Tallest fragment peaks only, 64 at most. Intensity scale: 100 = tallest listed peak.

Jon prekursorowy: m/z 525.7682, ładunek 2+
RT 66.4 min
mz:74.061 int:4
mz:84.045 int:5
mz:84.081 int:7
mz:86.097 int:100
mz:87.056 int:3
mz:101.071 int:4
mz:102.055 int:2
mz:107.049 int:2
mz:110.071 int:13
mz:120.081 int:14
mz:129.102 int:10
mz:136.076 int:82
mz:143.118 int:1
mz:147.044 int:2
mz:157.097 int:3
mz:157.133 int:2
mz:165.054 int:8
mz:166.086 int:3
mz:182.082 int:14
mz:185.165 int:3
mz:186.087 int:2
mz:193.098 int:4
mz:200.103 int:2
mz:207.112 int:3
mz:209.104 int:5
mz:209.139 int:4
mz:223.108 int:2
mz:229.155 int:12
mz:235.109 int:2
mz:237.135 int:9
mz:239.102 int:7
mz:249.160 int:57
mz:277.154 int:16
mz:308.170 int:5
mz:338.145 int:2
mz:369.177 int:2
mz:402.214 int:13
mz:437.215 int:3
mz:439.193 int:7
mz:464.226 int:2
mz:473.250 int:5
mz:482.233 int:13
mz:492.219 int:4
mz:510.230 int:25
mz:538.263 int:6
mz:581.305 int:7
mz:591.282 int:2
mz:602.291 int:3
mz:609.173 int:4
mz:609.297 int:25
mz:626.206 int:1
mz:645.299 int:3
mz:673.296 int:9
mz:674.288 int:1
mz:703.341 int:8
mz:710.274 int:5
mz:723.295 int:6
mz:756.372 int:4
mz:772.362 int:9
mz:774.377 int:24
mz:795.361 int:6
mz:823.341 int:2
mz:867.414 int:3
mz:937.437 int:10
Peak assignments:
74.061	Imm-T
84.045	Imm-E-H2O
86.097	Imm-L/I
102.055	Imm-E
110.071	Imm-H
120.081	Imm-F
136.076	Imm-Y
166.086	y1
207.112	internal YA-CO
209.104	internal AH
209.139	internal HV-CO
235.109	internal YA
237.135	internal HV
249.160	a2
277.154	b2
308.170	internal AHV
338.145	internal EAH
402.214	y3
437.215	internal EAHV
439.193	internal TEAH
473.250	y4
602.291	y5
703.341	y6
756.372	y7-H2O
774.377	y7
937.437	y8
Possible peptides:
#1 IYATEAHVF	firm, 99%
Modifications: none
Share of listed intensity explained: 65%
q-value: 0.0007
Organism: Homo sapiens
Observed mass: 1049.522 Da
Stretches of unproven order: H7-V8

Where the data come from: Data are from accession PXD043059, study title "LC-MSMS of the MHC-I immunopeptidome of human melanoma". The analysed material came from Homo sapiens. Conditions of this sample: extract: MHC class I immunoprecipitated peptides. The peptides under study were measured in the absence of a protease digestion step. Measured on orbitrap.